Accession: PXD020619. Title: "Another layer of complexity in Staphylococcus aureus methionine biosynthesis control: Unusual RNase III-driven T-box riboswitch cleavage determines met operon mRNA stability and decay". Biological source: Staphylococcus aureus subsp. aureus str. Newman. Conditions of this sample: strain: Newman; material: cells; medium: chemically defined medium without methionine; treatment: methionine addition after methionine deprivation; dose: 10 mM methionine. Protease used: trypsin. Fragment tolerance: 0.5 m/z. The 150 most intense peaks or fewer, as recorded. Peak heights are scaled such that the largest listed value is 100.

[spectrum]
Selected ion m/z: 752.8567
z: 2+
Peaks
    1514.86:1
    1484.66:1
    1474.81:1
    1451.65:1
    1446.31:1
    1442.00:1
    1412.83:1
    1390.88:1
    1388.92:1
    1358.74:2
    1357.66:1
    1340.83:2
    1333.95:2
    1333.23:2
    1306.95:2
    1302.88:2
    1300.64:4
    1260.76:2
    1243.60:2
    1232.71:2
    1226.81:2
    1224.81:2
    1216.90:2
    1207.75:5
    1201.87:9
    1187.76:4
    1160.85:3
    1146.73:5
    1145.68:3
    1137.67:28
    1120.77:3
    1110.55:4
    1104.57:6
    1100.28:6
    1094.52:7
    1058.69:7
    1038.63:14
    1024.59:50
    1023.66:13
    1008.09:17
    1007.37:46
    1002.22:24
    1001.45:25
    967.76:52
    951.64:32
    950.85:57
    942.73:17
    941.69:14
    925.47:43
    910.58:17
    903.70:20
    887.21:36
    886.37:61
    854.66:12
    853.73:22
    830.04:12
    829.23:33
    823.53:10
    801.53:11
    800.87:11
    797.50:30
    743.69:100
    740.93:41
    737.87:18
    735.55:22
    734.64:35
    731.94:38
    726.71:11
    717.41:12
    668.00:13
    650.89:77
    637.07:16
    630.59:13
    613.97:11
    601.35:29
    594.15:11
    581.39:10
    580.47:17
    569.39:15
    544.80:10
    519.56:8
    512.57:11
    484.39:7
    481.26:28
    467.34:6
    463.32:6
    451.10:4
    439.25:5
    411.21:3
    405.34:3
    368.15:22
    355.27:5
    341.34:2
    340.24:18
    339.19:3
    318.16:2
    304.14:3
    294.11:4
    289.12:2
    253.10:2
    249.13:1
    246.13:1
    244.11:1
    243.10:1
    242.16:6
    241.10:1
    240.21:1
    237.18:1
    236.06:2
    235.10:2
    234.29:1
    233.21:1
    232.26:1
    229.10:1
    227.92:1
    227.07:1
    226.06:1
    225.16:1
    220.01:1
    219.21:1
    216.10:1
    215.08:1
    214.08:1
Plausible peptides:
- (cam)-FYLVQDYNSGNK [fairly confident]
Molecular formula: C68H97N17O22
Calculated monoisotopic mass: 1503.6994 Da
Bonds covered: 8 of 11
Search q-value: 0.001
Order not shown by the fragments: Y7-N8, G10-K12
Assigned peaks: 318.16 y(3), 340.24 a(2), 368.15 b(2), 405.34 y(4), 481.26 b(3), 569.39 y(10)(2+), 580.47 b(4), 650.89 y(11)(2+), 743.69 p-18(2+), 797.50 y(7), 823.53 b(6), 925.47 y(8), 1024.59 y(9), 1137.67 y(10), 1187.76 b(9), 1300.64 y(11)